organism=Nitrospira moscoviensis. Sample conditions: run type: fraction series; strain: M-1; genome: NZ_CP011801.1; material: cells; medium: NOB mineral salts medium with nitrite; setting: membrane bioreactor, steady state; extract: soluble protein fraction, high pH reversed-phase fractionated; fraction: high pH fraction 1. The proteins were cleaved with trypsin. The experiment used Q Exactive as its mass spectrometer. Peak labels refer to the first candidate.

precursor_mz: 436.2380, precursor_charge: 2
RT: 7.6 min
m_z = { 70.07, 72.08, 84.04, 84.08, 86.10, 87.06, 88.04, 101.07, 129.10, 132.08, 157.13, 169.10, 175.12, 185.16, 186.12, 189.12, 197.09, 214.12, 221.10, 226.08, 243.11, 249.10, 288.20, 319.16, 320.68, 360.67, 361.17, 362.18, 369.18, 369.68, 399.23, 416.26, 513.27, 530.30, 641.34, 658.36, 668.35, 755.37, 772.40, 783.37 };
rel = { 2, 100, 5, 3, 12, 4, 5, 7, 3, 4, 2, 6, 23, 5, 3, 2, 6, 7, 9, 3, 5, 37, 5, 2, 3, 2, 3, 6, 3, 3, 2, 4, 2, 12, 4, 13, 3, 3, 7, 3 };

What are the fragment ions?
175.12 (y1 +R), 288.20 (y2 +L), 416.26 (y3 +Q), 530.30 (y4 +N), 658.36 (y5 +Q), 772.40 (y6 +N), 214.12 (b2 +VN), 399.23 (y3-NH3), 513.27 (y4-NH3), 641.34 (y5-NH3), 755.37 (y6-NH3), 197.09 (b2-NH3), 186.12 (a2), 243.11 (internal NQ), 72.08 (immonium V), 84.04 (immonium Q-NH3), 86.10 (immonium L/I), 87.06 (immonium N), 101.07 (immonium Q)

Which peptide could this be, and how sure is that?
VNQNQLR
Confidence: 0.99
Runners-up: none

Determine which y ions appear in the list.
y1, y2, y3, y4, y5 and y6.

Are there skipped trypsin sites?
It has none.